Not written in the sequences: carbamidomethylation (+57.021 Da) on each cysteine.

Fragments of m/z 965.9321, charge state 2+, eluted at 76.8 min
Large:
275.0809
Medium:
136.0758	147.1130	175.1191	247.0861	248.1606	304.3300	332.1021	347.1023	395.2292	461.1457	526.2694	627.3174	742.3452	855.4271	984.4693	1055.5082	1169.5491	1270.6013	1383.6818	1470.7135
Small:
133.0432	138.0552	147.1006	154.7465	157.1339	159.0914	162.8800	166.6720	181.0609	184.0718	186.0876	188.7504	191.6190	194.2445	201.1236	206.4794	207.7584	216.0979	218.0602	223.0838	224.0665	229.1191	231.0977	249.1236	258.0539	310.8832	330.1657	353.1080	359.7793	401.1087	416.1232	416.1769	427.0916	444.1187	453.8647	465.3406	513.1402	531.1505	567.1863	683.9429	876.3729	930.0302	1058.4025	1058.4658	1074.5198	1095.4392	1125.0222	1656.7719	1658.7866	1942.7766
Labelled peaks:
133.0432,imm C(cam)
147.1130,y1
186.0876,internal NA
201.1236,internal SL
216.0979,internal TN
218.0602,internal CG
229.1191,internal LD
247.0861,a2
248.1606,y2
249.1236,internal FT
258.0539,b2-NH3
275.0809,b2
330.1657,internal ESL
332.1021,b3
347.1023,internal CGE
395.2292,y3
416.1769,internal TNAE
444.1187,b4-NH3
461.1457,b4
526.2694,y4
531.1505,b5-NH3
627.3174,y5
742.3452,y6
855.4271,y7
984.4693,y8
1055.5082,y9
1169.5491,y10
1270.6013,y11
1383.6818,y12
1470.7135,y13
1656.7719,y15
Match: NCGESLTNAELDTMFTK
Chance of being right: 99%
Alternatives: nothing close
PTMs: only the fixed ones; Molecular formula: C79H127N21O31S2; Monoisotopic mass: 1929.8448 Da; Matched intensity: 71%; Cleavages seen: 15 of 16; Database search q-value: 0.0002; Neutral mass: 1929.850 Da; Order taken from the database: N1-C2

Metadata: Enzymatic digestion was performed using trypsin. Measured on Q Exactive.